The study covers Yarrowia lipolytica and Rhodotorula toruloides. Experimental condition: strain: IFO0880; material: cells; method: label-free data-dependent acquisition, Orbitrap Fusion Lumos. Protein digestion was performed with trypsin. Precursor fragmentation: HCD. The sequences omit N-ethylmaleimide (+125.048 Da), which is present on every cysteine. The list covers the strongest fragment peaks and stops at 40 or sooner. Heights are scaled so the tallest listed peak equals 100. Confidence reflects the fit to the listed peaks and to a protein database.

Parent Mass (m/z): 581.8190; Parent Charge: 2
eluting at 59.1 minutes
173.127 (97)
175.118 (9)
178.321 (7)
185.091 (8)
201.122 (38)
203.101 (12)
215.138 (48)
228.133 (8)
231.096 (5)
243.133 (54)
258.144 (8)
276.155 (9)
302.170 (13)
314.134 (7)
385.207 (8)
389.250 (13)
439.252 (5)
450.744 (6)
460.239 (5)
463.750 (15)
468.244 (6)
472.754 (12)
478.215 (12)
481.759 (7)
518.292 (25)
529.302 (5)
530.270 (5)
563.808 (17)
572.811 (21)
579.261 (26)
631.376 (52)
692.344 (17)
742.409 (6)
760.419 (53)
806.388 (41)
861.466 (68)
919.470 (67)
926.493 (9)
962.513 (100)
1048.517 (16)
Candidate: SLTTEIETLR (0.99)
Molecular formula: C49H87N13O19
Calculated monoisotopic mass: 1161.6241 Da
Mass error: -0.6 ppm
Intensity explained: 64%
Cleavages seen: 7 of 9
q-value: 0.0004
Precursor neutral mass: 1161.623 Da
Order taken from the database: S1-L2, T8-L9
Assignments:
173.127 (97) [a2]
175.118 (9) [y1]
178.321 (7) [unknown]
185.091 (8) [int TT-H2O]
201.122 (38) [b2]
203.101 (12) [int TT]
215.138 (48) [int LT]
228.133 (8) [unknown]
231.096 (5) [int TE]
243.133 (54) [unknown]
258.144 (8) [unknown]
276.155 (9) [unknown]
302.170 (13) [b3]
314.134 (7) [unknown]
385.207 (8) [b4-H2O]
389.250 (13) [y3]
439.252 (5) [unknown]
450.744 (6) [unknown]
460.239 (5) [unknown]
463.750 (15) [unknown]
468.244 (6) [unknown]
472.754 (12) [y8-H2O++]
478.215 (12) [unknown]
481.759 (7) [y8++]
518.292 (25) [y4]
529.302 (5) [y9-H2O++]
530.270 (5) [unknown]
563.808 (17) [unknown]
572.811 (21) [parent-H2O++]
579.261 (26) [unknown]
631.376 (52) [y5]
692.344 (17) [unknown]
742.409 (6) [y6-H2O]
760.419 (53) [y6]
806.388 (41) [unknown]
861.466 (68) [y7]
919.470 (67) [unknown]
926.493 (9) [unknown]
962.513 (100) [y8]
1048.517 (16) [unknown]
Further peaks fit a co-eluting peptide: LEINLTSDEK [z=2] - 243.133: b2, 276.155: y2, 478.215: y4, 579.261: y5, 692.344: y6, 806.388: y7, 919.470: y8, 1048.517: y9